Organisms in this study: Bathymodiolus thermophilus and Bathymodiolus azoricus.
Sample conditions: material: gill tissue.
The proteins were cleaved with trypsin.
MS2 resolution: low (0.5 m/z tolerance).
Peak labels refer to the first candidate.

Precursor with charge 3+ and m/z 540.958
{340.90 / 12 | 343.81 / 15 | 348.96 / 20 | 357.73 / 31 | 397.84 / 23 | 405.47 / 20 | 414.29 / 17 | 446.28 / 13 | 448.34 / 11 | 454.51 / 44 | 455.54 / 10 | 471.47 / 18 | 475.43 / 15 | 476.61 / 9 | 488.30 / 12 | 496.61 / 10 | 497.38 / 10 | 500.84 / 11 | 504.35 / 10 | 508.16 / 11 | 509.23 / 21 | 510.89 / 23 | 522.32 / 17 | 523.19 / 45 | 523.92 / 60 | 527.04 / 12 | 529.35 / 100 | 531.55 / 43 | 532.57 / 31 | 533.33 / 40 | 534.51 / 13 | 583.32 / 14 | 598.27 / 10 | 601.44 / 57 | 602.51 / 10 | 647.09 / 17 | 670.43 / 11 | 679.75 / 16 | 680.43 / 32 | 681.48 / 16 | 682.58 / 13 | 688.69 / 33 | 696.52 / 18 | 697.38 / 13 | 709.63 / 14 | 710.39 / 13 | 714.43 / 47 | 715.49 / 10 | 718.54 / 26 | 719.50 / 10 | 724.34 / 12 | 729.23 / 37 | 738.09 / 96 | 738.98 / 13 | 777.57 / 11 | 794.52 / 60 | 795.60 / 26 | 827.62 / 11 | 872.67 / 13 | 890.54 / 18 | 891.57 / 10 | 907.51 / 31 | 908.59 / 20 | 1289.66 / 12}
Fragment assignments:
y_6^2+	340.90
b_7-18^2+	348.96
b_7^2+	357.73
y_7^2+	397.84
b_8-18^2+	405.47
b_8^2+	414.29
y_4	446.28
y_8^2+	454.51
b_9^2+	471.47
b_5	488.30
y_9^2+	510.89
y_5	533.33
y_5 isotope	534.51
b_6-18	583.32
b_6	601.44
b_6 isotope	602.51
y_6	680.43
y_6 isotope	681.48
b_13^2+	688.69
y_13-18^2+	709.63
b_7	714.43
b_7 isotope	715.49
y_13^2+	718.54
b_14^2+	738.09
y_7	794.52
y_7 isotope	795.60
b_8	827.62
y_8-17	890.54
y_8-17 isotope	891.57
y_8	907.51
y_8 isotope	908.59
What it could be: {"GQSSQIILNFSEAVK": "99%"}
Mods: none
Calculated mass: 1619.8519 Da
Backbone bonds with an ion: 10 of 14
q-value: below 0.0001
Precursor neutral mass: 1619.852 Da